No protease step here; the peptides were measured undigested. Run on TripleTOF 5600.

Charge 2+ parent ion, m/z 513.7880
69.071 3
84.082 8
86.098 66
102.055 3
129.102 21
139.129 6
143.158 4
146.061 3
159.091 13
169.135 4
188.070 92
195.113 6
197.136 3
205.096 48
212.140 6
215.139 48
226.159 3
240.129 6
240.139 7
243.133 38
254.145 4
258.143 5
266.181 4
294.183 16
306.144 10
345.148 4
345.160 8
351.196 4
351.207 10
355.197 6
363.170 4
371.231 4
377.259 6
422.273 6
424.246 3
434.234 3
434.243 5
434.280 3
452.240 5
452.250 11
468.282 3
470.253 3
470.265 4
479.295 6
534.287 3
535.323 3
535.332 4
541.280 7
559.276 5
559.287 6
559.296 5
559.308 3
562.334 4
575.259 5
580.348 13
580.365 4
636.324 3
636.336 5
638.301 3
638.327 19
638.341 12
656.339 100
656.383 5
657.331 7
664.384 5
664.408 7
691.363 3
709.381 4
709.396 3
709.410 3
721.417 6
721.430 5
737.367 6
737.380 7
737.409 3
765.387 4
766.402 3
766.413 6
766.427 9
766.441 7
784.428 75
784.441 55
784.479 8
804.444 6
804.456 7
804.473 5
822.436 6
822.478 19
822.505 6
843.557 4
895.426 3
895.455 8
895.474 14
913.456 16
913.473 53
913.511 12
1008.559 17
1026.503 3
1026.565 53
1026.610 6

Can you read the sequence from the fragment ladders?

The 2+ precursor at m/z 513.7880 corresponds to a neutral mass of 1025.561 Da.

In the y series, reading runs from the C-terminus and begins at water plus a proton (19.018):
y1 205.096: +186.078 = W
y2 306.144: +101.048 = T
y3 363.170: +57.026 = G
y5 559.287: +196.117 = a gap that could be P + V
y6 656.339: +97.052 = P
y7 784.441: +128.102 = K
y8 913.473: +129.032 = E
Subtracting the last y ion from MH+: 113.10 = L/I

Take a proton (1.007) as the start and read the b series from the N-terminus:
b2 243.133: +242.126 = a gap that could be E + L/I, or K + N
b3 371.231: +128.098 = K
b4 468.282: +97.051 = P
b6 664.408: +196.126 = a gap that could be P + V
b7 721.430: +57.022 = G
b8 822.478: +101.048 = T
Taking water and the last b ion from MH+ leaves 186.08 = W

The steps fix LEKP<196.126>GTW, where a mass stands for residues that they leave open. L stands for leucine or isoleucine, which have the same mass.

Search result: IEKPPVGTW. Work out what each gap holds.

- PV: calculated 196.121, observed 196.126
Peptide mass: 1025.555 Da (calculated).

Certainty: 99%
Peak labels: 84.08 imm(K-17) | 86.10 imm(L/I) | 102.06 imm(E) | 159.09 imm(W) | 195.11 int(PP) | 205.10 y1 | 215.14 a2 | 243.13 b2 | 258.14 int(EK) | 294.18 int(PPV) | 306.14 y2 | 345.16 y3-18 | 355.20 int(EKP) | 363.17 y3 | 371.23 b3 | 422.27 int(KPPV) | 452.25 int(EKPP) | 468.28 b4 | 541.28 y5-18 | 559.29 y5 | 638.33 y6-18 | 656.34 y6 | 664.41 b6 | 721.43 b7 | 766.43 y7-18 | 784.44 y7 | 804.46 b8-18 | 822.48 b8 | 895.47 y8-18 | 913.47 y8 | 1026.57 p